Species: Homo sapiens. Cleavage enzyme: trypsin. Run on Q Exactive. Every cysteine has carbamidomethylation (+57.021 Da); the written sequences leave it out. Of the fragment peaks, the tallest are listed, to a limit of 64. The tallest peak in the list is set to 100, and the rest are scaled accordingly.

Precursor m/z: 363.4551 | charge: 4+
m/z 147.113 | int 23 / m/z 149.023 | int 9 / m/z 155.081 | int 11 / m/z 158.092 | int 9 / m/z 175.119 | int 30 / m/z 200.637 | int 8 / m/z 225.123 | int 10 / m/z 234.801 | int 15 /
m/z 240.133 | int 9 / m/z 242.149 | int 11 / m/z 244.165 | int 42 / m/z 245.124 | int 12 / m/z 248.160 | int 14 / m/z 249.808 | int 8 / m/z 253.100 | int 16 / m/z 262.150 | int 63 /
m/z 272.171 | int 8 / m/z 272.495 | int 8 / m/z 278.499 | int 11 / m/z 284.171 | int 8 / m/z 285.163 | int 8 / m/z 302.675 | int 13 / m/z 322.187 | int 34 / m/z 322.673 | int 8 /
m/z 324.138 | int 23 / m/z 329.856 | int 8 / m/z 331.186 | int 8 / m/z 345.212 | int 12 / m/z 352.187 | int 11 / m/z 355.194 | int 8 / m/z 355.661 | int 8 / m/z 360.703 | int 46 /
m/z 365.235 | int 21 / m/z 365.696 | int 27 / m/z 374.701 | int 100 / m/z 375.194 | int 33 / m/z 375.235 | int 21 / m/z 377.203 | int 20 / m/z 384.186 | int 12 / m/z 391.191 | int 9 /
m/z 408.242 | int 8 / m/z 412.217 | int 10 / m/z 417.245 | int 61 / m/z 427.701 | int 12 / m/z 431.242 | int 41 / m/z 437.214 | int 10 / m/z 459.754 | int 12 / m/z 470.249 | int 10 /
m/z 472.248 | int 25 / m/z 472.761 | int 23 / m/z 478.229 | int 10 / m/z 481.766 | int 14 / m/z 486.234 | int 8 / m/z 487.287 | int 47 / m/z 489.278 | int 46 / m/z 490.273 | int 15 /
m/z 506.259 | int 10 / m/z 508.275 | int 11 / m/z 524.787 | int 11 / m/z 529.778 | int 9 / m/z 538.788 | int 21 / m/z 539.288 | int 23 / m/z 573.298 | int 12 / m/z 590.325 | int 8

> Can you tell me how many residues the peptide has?
The peptide has 13 residues.

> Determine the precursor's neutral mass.
1449.791 Da. Working: subtract the proton mass 1.00728 from the m/z, then multiply by 4.

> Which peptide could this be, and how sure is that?
RRPGHGSLTNISR
Estimated confidence: 99%

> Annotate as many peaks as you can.
155.08  internal PG
158.09  y1-NH3
175.12  y1
245.12  y2-NH3
262.15  y2
302.68  b5 2+
322.67  b6-NH3 2+
331.19  b6 2+
365.70  b7-H2O 2+
374.70  b7 2+
375.24  y3
431.24  b8 2+
472.25  y4-NH3
472.76  b9-H2O 2+
481.77  b9 2+
489.28  y4
529.78  b10-H2O 2+
538.79  b10 2+
539.29  b10 2+ isotope
573.30  y5-NH3
590.33  y5

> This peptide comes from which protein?
SLIT-ROBO Rho GTPase-activating protein 1 (SRGAP1, Q7Z6B7), residues 911 to 923.